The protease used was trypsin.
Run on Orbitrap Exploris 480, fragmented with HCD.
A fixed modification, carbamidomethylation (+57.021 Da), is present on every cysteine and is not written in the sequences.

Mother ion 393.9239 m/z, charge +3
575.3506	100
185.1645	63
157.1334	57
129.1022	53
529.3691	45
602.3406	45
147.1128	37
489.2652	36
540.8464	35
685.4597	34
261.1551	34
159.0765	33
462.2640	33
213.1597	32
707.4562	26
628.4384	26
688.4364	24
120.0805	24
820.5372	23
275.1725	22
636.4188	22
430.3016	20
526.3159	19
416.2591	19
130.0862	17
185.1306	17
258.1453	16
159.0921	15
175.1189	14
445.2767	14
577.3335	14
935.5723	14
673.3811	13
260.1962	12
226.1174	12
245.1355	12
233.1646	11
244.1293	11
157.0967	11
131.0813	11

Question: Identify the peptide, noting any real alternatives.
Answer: VGLRPIVAINK [0.99]

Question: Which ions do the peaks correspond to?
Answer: 147.1128 y1; 261.1551 y2; 131.0813 y2(2+); 445.2767 y4; 540.8464 y10(2+); 157.0967 b2; 636.4188 b6; 130.0862 y1-17; 244.1293 y2-17; 129.1022 a2